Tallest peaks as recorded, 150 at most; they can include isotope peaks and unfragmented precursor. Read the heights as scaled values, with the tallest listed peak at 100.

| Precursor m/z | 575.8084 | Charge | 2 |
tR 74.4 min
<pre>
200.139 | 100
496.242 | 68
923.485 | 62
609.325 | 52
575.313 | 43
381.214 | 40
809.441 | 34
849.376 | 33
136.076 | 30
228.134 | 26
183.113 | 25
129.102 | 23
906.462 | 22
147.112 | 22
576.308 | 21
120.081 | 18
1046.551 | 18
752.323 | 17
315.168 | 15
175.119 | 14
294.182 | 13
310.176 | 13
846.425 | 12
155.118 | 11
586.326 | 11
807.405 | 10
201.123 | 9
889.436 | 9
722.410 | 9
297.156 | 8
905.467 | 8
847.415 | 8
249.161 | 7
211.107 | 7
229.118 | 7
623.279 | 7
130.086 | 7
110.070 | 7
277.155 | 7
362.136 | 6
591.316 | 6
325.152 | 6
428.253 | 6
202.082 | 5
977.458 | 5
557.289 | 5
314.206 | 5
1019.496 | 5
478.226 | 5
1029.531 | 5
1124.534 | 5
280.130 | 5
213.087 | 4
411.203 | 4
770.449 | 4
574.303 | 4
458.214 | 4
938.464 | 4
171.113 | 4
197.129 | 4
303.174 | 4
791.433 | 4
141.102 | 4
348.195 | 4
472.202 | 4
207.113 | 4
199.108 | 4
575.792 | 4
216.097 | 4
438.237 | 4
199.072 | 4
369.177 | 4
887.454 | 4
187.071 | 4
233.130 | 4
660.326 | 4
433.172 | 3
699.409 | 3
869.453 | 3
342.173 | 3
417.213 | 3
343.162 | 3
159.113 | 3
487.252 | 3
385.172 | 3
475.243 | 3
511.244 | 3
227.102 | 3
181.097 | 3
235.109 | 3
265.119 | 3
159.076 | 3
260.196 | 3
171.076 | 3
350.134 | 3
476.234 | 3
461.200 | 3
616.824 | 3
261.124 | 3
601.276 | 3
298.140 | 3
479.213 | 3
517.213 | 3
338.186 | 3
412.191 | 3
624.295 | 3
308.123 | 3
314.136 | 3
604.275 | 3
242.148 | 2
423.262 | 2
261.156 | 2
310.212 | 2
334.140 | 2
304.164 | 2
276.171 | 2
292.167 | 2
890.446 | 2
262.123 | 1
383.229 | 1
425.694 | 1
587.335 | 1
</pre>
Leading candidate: NLNSIIN(+0.98)SFK [0.99]
Formula: C51H83N13O17; Theoretical neutral mass: 1149.6030 Da; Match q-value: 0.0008; Order taken from the database: N1-L2
Assignments: 120.081 imm. F, 129.102 y1-18, 130.086 y1-17, 147.112 y1, 183.113 internal SI-18, 200.139 a2, 201.123 internal SI, 202.082 internal NS, 207.113 internal SF-28, 211.107 b2-17, 228.134 b2, 229.118 internal IN(+0.98), 235.109 internal SF, 276.171 y2-18, 277.155 y2-17, 294.182 y2, 297.156 internal LNS-18, 314.206 internal SII, 315.168 internal LNS, 325.152 b3-17, 350.134 internal N(+0.98)SF, 381.214 y3, 411.203 b4-18, 428.253 internal LNSI, 478.226 y4-18, 479.213 y4-17, 496.242 y4, 591.316 y5-18, 609.325 y5, 722.410 y6, 791.433 y7-18, 809.441 y7, 905.467 y8-18, 906.462 y8-17, 923.485 y8

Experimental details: The protein sample was treated with trypsin for digestion. Acquired on Orbitrap Fusion Lumos.